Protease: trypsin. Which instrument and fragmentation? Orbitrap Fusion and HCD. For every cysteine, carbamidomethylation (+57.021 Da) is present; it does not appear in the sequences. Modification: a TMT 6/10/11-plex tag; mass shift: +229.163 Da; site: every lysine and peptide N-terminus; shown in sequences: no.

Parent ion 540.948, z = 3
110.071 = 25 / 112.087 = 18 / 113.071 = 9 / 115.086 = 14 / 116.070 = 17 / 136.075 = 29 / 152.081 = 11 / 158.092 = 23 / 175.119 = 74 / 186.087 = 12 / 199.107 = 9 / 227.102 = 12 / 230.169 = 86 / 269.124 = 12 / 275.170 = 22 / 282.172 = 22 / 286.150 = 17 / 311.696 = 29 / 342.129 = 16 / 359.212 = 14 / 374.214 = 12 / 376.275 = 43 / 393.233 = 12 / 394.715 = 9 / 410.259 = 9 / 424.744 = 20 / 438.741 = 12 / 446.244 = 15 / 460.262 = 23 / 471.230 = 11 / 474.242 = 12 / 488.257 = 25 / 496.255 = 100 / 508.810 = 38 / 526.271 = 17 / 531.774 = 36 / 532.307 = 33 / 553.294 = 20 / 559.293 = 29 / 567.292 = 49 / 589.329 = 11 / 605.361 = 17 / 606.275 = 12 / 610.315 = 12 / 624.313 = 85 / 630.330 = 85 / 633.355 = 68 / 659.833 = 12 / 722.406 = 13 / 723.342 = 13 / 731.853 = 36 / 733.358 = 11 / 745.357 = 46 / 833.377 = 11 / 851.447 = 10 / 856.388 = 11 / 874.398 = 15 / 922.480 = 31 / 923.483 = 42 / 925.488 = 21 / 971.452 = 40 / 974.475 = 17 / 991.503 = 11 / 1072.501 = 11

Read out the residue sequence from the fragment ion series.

The neutral mass calculated from the precursor m/z 540.948 and charge 3+ is 1619.822 Da.

y-ion ladder, read starting at the C-terminus, from H2O plus a proton (19.018):
y1 175.119: +156.101 = R
y3 374.214: +199.095 = tentatively A + Q, order unknown
y4 488.257: +114.043 = N
y5 559.293: +71.036 = A
y6 630.330: +71.037 = A
y7 745.357: +115.027 = D
y8 874.398: +129.041 = E
y9 971.452: +97.054 = P
y10 1072.501: +101.049 = T
Between the last y ion and the whole peptide (MH+): 548.33 = tentatively R + Y, after taking off the terminal +229.16, order unknown

The b ladder begins at 1.007 (a proton) and is read from the N-terminus:
b1 393.233: +392.226 = Y with the terminal +229.16
b ion 991.503: +598.270 = unidentified residues

From b 393.233, y 1072.501 and the neutral mass: 156.10 = R

From these steps alone: YRTPEDAAN{199.095}R.

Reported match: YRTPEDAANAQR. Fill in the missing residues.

AQ weighs 199.096, for the gap of 199.095.
Total: 1619.822 Da calculated, 1619.822 Da from the precursor.

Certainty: 99%
Fragment ions:
immonium R-NH3	112.087
immonium Y	136.075
y1-NH3	158.092
y1	175.119
internal AN	186.087
internal TP	199.107
internal PE	227.102
intact tag	230.169
b2++	275.170
y2-NH3	286.150
internal PED	342.129
y3	374.214
b1	393.233
b5++	438.741
y4-NH3	471.230
y4	488.257
b6++	496.255
b7++	531.774
b2-NH3	532.307
y5	559.293
b8++	567.292
b9++	624.313
y6	630.330
b3-NH3	633.355
b10++	659.833
y7	745.357
y8-H2O	856.388
y8	874.398
y9	971.452
b6-NH3	974.475
b6	991.503
y10	1072.501